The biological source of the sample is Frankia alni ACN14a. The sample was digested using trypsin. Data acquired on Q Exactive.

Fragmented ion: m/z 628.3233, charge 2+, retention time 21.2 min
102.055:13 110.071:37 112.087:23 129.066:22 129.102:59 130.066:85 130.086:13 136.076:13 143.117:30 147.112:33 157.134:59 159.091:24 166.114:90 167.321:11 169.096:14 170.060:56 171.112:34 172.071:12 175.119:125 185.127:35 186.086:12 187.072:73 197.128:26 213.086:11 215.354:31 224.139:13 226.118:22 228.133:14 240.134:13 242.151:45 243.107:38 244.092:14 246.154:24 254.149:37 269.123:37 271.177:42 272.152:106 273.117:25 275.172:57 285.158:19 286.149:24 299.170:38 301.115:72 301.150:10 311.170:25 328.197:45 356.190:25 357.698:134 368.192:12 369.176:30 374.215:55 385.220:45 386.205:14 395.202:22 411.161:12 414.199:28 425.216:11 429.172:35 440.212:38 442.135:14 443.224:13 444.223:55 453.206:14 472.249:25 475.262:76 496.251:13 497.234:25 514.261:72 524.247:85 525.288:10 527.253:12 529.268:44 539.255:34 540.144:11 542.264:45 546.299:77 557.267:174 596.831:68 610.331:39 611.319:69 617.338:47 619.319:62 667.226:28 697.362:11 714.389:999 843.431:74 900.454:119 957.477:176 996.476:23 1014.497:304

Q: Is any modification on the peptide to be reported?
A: No modification to report.

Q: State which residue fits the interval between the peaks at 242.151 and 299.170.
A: The separation is 57.019, consistent with glycine (G) at residue mass 57.021.

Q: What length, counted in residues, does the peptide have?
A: Length: 15 residues.

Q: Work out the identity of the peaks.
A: 102.06 is imm. E, 112.09 is imm. R-17, 129.07 is b2, 143.12 is int. GL-28, 169.10 is int. PA, 171.11 is int. GL, 172.07 is int. GGG, 175.12 is y1, 187.07 is int. GE, 224.14 is b3-18, 228.13 is int. GLG, 240.13 is int. PAA, 242.15 is b3, 244.09 is int. GGE, 246.15 is y2, 271.18 is a4, 299.17 is b4, 301.12 is int. GGGE, 301.15 is int. AATG, 328.20 is a5, 356.19 is b5, 357.70 is y8^2, 369.18 is int. EPAA, 374.22 is y4, 395.20 is b6-18, 475.26 is y5, 514.26 is a7, 524.25 is b7-18, 529.27 is y6-17, 542.26 is b7, 546.30 is y6, 617.34 is y7, 619.32 is prec-18^2, 697.36 is y8-17, 714.39 is y8, 843.43 is y9, 900.45 is y10, 957.48 is y11, 996.48 is y12-18, 1014.50 is y12

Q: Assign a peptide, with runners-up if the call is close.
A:
1. AGLGGGEPAATGAAR 0.99

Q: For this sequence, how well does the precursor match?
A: Expected m/z 628.3231; deviation +0.3 ppm.